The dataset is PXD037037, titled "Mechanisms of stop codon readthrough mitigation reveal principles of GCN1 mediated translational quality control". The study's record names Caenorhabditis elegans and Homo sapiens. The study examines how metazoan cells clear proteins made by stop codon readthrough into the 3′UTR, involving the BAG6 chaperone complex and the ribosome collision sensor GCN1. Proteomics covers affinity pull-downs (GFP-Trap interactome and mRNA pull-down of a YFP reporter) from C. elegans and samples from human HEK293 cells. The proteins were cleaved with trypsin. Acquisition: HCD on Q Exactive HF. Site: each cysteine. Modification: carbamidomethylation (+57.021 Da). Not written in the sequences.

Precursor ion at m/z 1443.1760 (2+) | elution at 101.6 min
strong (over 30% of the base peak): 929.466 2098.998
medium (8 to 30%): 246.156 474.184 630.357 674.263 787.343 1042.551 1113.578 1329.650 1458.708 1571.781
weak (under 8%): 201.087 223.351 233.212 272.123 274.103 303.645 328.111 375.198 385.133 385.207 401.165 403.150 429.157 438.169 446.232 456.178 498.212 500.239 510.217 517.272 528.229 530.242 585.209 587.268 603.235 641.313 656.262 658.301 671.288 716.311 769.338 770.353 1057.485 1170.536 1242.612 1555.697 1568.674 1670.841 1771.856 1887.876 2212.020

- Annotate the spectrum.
  y9+ 929.466, y20+ 2098.998, y6+ 630.357, y14+ 1458.708, y15+ 1571.781, y13+ 1329.650, b7+ 674.263, y11+ 1113.578, y2+ 246.156, y10+ 1042.551, b8+ 787.343, y5+ 517.272, b3+ 272.123, int PDDTVI 641.313, b7-H2O+ 656.262, b6-H2O+ 585.209, b2+ 201.087, y12+ 1242.612, y16+ 1670.841, int SDA 274.103, int IAAE 385.207, b8-H2O+ 769.338, b6+ 603.235, int PDD 328.111, y5-NH3+ 500.239, int PDDTV 528.229, y4+ 446.232, b4+ 401.165, y3+ 375.198

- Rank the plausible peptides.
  {"AEAESDALPDDTVIESEALPSDIAAEAR": 0.99}

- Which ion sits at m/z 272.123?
  The ion observed at m/z 272.123 is b3+. It represents the first 3 residues (AEA), charge 1+.

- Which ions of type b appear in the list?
  b2, b3, b4, b6, b7 and b8.

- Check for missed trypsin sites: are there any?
  No missed sites.